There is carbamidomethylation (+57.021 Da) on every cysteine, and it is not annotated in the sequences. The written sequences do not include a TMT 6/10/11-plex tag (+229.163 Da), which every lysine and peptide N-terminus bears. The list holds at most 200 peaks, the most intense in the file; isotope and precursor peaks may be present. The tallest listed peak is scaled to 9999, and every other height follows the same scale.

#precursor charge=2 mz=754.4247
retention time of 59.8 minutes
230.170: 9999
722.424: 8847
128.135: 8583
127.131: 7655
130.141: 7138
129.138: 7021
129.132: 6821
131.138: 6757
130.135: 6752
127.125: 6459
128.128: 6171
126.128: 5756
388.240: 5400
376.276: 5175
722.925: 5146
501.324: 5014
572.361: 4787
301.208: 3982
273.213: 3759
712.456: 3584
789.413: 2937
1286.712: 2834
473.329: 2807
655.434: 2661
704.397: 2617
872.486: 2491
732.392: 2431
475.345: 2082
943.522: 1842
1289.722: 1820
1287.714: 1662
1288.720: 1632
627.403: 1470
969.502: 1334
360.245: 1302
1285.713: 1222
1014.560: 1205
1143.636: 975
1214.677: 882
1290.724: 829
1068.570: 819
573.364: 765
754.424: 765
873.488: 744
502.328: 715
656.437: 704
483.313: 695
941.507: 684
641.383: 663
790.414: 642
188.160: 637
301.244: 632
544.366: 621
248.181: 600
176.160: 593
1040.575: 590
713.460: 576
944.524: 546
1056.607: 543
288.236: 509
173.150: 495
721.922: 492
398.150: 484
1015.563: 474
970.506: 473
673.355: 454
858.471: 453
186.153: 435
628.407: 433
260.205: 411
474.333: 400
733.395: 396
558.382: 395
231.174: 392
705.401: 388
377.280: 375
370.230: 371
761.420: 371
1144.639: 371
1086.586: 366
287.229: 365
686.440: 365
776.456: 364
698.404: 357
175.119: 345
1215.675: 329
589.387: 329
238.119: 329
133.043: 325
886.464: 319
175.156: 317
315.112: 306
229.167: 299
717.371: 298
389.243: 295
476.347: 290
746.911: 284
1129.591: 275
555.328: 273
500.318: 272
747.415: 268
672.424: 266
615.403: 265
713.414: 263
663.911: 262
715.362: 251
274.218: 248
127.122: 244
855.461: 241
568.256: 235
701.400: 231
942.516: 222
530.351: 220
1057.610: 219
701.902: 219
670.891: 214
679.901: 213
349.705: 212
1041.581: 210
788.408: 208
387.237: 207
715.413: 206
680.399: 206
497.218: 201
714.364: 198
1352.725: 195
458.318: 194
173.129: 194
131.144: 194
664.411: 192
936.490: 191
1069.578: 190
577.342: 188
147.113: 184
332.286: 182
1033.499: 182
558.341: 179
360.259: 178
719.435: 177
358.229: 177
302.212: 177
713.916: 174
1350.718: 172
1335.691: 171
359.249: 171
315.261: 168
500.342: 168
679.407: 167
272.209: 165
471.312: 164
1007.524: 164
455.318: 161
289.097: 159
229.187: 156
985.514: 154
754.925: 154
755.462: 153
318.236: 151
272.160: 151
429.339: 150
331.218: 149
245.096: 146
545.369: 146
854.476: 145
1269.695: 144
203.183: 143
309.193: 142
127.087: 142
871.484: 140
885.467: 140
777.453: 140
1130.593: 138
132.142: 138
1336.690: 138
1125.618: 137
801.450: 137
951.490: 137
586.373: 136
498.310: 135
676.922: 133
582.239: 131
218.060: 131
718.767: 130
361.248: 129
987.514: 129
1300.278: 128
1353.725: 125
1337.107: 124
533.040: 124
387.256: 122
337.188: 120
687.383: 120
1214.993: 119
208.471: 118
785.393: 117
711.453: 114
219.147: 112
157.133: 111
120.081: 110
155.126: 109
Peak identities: y(1) (376.28), y(2) (475.35), y(4) (719.44), y(5) (776.46), y(6) (936.49), y(7) (1007.52), b(1) (301.21), b(2) (388.24), b(3) (501.32), b(4) (572.36), b(5) (732.39), b(6) (789.41), b(7) (886.46), b(8) (1033.50), y(1)-17 (359.25), y(2)-17 (458.32), y(3)-64 (558.38), y(4)-64 (655.43), y(5)-64 (712.46), y(6)-64 (872.49), y(7)-64 (943.52), y(8)-64 (1056.61), y(9)-64 (1143.64), b(2)-18 (370.23), b(3)-18 (483.31), b(8)-64 (969.50), b(9)-64 (1068.57), a(1) (273.21), a(2) (360.25), a(3) (473.33), a(4) (544.37), a(5) (704.40), a(6) (761.42), a(7) (858.47), p-64^2+ (722.42), p^2+ (754.42), int. SLA (272.16), int. ACG (289.10), int. CGP (315.11), immonium C(cam) (133.04), whole tag (230.17), reporter ion (126.13), reporter ion (127.12), reporter ion (127.13), reporter ion (127.13), reporter ion (128.13), reporter ion (128.14), reporter ion (129.13), reporter ion (129.14), reporter ion (130.14), reporter ion (130.14), reporter ion (131.14), reporter ion (131.14), reporter ion isotope (132.14), whole tag isotope (231.17), a(1) isotope (274.22), b(1) isotope (302.21), a(2) isotope (361.25), y(1) isotope (377.28), b(2) isotope (389.24), a(3) isotope (474.33), y(2) isotope (476.35), b(3) isotope (502.33), a(4) isotope (545.37), b(4) isotope (573.36), y(4)-64 isotope (656.44), a(5) isotope (705.40), y(5)-64 isotope (713.46), p-64^2+ isotope (722.93), b(5) isotope (733.40), p^2+ isotope (754.93), y(5) isotope (777.45), b(6) isotope (790.41), y(6)-64 isotope (873.49), y(7)-64 isotope (944.52), b(8)-64 isotope (970.51), y(8)-64 isotope (1057.61), b(9)-64 isotope (1069.58), y(9)-64 isotope (1144.64)
Suggested sequence: ASLACGPM[+15.9949]VK (confidence 0.99)
PTMs: oxidation on M8; Molecular formula: C59[13C]8H116N14[15N]2O18S2; Mass error: +2.9 ppm; Bond coverage: 9 of 9; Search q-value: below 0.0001; Protein match: Cytoplasmic dynein 1 heavy chain 1 (Dync1h1, Q9JHU4); Residues: 3383-3392; Neutral mass: 1506.835 Da

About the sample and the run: Species: Mus musculus. Sample details: material: spinal cord, Triton X-100 insoluble fraction; extract: 0.5% Triton X-100 insoluble fraction. Protein cleavage by trypsin. Analysis was carried out on Orbitrap Fusion Lumos.